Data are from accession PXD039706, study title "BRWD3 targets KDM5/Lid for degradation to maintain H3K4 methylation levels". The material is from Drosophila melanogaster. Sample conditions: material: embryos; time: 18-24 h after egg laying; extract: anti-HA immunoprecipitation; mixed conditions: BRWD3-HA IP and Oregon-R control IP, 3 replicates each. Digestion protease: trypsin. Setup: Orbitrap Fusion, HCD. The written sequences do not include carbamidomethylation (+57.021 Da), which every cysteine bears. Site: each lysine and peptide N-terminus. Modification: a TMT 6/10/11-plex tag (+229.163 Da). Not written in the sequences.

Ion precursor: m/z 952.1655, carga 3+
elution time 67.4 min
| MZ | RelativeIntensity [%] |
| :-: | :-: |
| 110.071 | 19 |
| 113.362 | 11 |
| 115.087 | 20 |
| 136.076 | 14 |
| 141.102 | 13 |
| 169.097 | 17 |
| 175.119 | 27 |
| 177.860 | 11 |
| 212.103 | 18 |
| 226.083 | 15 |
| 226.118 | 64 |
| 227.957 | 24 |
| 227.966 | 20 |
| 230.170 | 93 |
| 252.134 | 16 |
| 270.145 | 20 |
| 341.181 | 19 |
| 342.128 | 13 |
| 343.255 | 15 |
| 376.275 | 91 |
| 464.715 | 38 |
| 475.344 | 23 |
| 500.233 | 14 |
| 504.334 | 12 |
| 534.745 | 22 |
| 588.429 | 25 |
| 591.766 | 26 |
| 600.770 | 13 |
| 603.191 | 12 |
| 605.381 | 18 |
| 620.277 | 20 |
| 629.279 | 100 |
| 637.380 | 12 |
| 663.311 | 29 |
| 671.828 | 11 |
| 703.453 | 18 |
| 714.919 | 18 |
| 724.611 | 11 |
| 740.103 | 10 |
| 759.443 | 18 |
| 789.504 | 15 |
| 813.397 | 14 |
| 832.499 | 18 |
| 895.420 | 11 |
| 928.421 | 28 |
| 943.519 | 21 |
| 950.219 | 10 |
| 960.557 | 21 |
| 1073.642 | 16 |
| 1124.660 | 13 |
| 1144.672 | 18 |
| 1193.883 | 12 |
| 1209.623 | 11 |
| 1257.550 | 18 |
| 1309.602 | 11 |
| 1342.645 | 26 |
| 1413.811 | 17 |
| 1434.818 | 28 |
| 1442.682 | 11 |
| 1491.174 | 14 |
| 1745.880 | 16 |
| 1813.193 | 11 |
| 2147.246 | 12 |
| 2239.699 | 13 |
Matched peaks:
H immonium: 110.071
int. AP-CO: 141.102
int. AP: 169.097
tag ion: 230.170
int. PAT-H2O: 252.134
int. PAT: 270.145
int. APAT: 341.181
y(1): 376.275
b(6) 2+: 464.715
y(2): 475.344
b(7) 2+: 500.233
b(8)-H2O 2+: 534.745
y(3): 588.429
b(9)-H2O 2+: 591.766
b(9) 2+: 600.770
b(10)-H2O 2+: 620.277
b(10) 2+: 629.279
y(4): 703.453
b(5): 813.397
y(5): 832.499
b(6): 928.421
y(6)-NH3: 943.519
y(6): 960.557
y(7): 1073.642
y(8): 1144.672
b(10): 1257.550
y(11): 1413.811
Peptide matches:
  ETHTDDASNGLAPATALQEDLVK - 99%
Mods: only the fixed ones | Explained intensity: 55% | Cleavages seen: 14 of 22